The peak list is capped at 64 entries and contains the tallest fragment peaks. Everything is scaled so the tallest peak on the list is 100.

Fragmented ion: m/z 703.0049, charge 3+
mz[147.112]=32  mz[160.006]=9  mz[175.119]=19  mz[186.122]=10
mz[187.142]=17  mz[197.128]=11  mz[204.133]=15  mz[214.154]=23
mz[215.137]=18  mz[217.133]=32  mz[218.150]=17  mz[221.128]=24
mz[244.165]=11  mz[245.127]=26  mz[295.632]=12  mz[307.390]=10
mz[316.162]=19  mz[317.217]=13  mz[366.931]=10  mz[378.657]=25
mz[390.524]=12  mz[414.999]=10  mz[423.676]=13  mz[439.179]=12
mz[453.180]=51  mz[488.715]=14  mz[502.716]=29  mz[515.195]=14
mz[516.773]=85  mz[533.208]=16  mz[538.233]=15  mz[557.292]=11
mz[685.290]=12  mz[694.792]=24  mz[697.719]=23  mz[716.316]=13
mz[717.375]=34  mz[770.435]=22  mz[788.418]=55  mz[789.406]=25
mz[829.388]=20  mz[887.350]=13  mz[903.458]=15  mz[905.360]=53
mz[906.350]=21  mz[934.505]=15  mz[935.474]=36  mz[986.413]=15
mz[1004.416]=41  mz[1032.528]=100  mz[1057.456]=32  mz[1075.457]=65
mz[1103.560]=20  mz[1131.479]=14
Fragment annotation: 147.112: y1 +K, 204.133: y2 +G, 317.217: y3 +L, 717.375: y7, 788.418: y8 +A, 935.474: y9 +F, 1032.528: y10 +P, 516.773: y10++, 1103.560: y11 +A, 533.208: b4, 905.360: b8, 453.180: b8++, 1004.416: b9 +V, 502.716: b9++, 1075.457: b10 +A, 538.233: b10++, 186.122: y2-H2O, 515.195: b4-H2O, 378.657: b7-H2O++, 887.350: b8-H2O, 986.413: b9-H2O, 1057.456: b10-H2O, 217.133: internal PF-CO, 245.127: internal PF, 316.162: internal APF
Match: EHEHPSGMVAPFAAEEALGK
How sure: 99%
Modifications: none
Protein: Sporulation killing factor biosynthesis and export (BATR1942_19585, A0ABM5M3Y6)
Taxon: Bacillus atrophaeus
Neutral mass: 2105.993 Da
Residues whose order the peaks leave open: E1-H4, P5-M8, A14-A17

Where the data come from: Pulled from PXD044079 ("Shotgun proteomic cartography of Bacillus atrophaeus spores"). The sample derives from Bacillus atrophaeus ATCC 9372. Sample conditions: strain: ATCC 9372; material: spores; extract: SDS-PAGE single band, trypsin digest. The protease used was trypsin. MS/MS acquired on Q Exactive HF.